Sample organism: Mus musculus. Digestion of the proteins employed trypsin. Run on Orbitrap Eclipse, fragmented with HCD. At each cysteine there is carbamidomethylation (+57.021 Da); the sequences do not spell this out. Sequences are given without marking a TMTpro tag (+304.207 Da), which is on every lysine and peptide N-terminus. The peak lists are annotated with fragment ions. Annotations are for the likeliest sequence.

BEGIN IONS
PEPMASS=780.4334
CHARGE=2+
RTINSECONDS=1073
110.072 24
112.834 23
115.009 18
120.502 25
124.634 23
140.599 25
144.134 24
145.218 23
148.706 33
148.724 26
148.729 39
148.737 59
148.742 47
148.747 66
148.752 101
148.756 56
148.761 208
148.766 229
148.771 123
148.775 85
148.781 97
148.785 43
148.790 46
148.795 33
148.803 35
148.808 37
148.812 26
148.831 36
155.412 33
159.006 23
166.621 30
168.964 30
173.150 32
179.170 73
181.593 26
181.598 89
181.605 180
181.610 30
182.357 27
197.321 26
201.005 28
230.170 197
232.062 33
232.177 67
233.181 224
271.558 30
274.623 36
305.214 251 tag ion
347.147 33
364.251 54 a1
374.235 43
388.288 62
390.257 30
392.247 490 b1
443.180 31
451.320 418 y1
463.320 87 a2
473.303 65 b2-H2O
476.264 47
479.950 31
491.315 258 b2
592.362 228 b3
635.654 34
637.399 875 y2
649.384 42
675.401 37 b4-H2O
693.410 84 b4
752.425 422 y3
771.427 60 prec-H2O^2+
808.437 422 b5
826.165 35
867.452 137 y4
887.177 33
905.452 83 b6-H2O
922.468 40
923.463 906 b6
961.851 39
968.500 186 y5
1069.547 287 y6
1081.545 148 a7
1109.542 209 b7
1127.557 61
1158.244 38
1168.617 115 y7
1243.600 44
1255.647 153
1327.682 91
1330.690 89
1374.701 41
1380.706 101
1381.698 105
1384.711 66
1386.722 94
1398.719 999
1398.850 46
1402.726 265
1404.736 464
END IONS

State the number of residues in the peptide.
Length: 8 residues.

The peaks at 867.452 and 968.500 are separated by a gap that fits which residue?
The gap comes to 101.048. The residue that fits is threonine (T), residue mass 101.048.

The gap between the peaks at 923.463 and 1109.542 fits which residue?
Observed 186.079, residue mass 186.079, matched to tryptophan (W).

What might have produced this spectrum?
1. SVTTDDWK | near certain

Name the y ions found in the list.
y1, y2, y3, y4, y5, y6 and y7.